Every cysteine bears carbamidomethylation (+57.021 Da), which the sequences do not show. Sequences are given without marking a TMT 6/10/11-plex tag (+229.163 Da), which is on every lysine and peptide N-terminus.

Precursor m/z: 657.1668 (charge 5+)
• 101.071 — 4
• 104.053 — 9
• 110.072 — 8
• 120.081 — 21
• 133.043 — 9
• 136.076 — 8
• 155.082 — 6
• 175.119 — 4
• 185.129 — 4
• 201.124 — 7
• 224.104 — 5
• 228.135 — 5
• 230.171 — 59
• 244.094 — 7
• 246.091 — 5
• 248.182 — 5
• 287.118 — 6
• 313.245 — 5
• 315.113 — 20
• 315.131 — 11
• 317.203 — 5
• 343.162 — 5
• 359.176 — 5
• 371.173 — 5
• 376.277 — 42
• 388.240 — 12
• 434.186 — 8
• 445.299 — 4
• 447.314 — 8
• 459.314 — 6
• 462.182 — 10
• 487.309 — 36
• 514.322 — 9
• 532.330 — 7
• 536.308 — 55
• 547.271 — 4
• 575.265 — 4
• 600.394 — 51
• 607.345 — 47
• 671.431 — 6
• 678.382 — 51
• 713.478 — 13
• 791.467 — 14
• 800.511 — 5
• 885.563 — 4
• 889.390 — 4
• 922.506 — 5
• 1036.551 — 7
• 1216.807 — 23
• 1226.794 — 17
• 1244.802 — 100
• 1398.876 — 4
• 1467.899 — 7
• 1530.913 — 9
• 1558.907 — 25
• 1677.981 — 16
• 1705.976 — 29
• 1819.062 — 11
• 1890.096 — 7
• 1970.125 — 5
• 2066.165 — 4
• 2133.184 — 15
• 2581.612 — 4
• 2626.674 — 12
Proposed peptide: SAVLISSKPGCFIAGADINMLAACK, confident
Modified residues: only the fixed ones | Error: +0.7 ppm | Share of listed intensity explained: 88% | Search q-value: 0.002 | Protein: Trifunctional enzyme subunit alpha, mitochondrial (HADHA, P40939) | Location: 87-111 | Protein's organism: Homo sapiens | Neutral mass: 3280.798 Da | Order not fixed by the main ion series: S7-K8, G15-D17
Identified fragments:
mz,ion
104.053,immonium M
120.081,immonium F
133.043,immonium C(cam)
155.082,int PG
185.129,int IA
201.124,int IS
228.135,int IN
230.171,tag ion
244.094,int GAD
246.091,int NM
315.113,int PGC
315.131,int AGAD
317.203,b1
343.162,int DIN
359.176,int INM
376.277,y1
388.240,b2
445.299,int SK
459.314,a3
462.182,int PGCF
487.309,b3
514.322,int SSK-H2O
532.330,int SSK
536.308,y2
575.265,int PGCFI
600.394,b4
607.345,y3
671.431,b9²⁺
678.382,y4
713.478,b5
791.467,y5
800.511,b6
922.506,y6
1036.551,y7
1216.807,a8
1226.794,b8-H2O
1244.802,b8
1398.876,b10
1530.913,a11
1558.907,b11
1677.981,a12
1705.976,b12
1819.062,b13
1890.096,b14
2133.184,b17

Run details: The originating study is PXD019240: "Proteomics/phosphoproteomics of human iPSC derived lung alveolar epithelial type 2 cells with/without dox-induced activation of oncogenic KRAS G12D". Taxon: Homo sapiens. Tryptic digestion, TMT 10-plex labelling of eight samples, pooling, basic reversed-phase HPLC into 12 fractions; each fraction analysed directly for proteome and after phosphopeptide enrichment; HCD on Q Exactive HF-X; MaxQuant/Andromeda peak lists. Digest: trypsin. The measurements were made on Q Exactive HF-X. These are deconvoluted peaks, so an ion of higher charge, the precursor included, can appear at its 1+ m/z.